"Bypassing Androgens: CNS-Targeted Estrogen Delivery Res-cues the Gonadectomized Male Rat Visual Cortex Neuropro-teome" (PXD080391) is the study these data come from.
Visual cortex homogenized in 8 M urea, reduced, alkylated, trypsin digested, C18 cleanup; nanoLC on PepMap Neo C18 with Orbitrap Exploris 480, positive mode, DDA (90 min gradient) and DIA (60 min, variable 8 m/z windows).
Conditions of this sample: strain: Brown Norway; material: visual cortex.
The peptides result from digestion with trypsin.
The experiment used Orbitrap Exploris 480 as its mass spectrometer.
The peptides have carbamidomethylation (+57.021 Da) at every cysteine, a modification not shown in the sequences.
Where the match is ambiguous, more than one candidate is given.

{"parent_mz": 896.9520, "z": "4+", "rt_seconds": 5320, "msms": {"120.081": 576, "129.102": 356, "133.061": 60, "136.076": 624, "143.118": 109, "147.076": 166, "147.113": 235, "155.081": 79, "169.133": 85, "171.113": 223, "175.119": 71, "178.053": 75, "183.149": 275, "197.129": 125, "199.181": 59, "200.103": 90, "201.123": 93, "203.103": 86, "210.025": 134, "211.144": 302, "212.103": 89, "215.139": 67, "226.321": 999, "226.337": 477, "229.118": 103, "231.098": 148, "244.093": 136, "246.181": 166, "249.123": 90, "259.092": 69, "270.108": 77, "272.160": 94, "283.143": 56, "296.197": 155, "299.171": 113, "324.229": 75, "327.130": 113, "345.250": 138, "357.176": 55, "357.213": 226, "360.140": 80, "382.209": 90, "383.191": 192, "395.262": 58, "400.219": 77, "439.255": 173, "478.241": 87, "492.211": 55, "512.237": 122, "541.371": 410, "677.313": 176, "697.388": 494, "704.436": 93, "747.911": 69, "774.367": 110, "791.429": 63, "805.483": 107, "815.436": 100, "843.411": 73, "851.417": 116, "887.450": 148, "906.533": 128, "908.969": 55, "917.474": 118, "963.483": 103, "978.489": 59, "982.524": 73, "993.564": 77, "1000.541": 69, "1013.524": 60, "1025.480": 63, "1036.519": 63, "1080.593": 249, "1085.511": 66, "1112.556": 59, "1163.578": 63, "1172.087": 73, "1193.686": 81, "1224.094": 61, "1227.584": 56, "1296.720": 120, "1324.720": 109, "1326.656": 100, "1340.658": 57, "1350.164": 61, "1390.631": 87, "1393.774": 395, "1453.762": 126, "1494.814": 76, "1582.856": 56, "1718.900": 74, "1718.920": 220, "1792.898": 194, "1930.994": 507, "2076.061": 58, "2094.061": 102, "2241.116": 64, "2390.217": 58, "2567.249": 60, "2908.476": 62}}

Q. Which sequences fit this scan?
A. LGTEEFPLIDQTFYPN[Deamidated]HKEMLSSTTYPVVVK (prob. 98%)

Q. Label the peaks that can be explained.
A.
147.113 → y1
246.181 → y2
345.250 → y3
541.371 → y5
704.436 → y6
805.483 → y7
906.533 → y8
993.564 → y9
1080.593 → y10
1193.686 → y11
1324.720 → y12
1453.762 → y13
791.429 → y14++
1718.920 → y15
917.474 → y16++
1930.994 → y17
2094.061 → y18
2241.116 → y19
2908.476 → y25
171.113 → b2
272.160 → b3
677.313 → b6
774.367 → b7
887.450 → b8
1000.541 → b9
129.102 → y1-H2O
908.969 → y16-NH3++
2076.061 → y18-H2O
1112.556 → y19-NH3++
2567.249 → y22-H2O
1340.658 → y23-H2O++
383.191 → b4-H2O
512.237 → b5-H2O
982.524 → b9-H2O
1326.656 → b12-H2O
143.118 → a2
1792.898 → parent++
169.133 → internal PV-CO
183.149 → internal PL-CO
197.129 → internal PV
201.123 → internal LS
203.103 → internal TT
211.144 → internal PL
229.118 → internal ID
231.098 → internal TE
244.093 → internal DQ
249.123 → internal TF
259.092 → internal EE
296.197 → internal PVV
324.229 → internal PLI
357.176 → internal IDQ
360.140 → internal TEE
395.262 → internal PVVV
439.255 → internal PLID
478.241 → internal PN[Deamidated]HK
492.211 → internal DQTF
120.081 → immonium F
136.076 → immonium Y

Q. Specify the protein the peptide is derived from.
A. Synapsin-1 (Syn1, P09951), residues 239 to 269.

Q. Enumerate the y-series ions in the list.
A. y1, y2, y3, y5, y6, y7, y8, y9, y10, y11, y12, y13, y14, y15, y16, y17, y18, y19 and y25.

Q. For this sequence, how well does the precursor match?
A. Taking 896.9522 as the calculated m/z, the error equals -0.2 ppm.

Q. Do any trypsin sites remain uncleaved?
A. missed=1; after K18.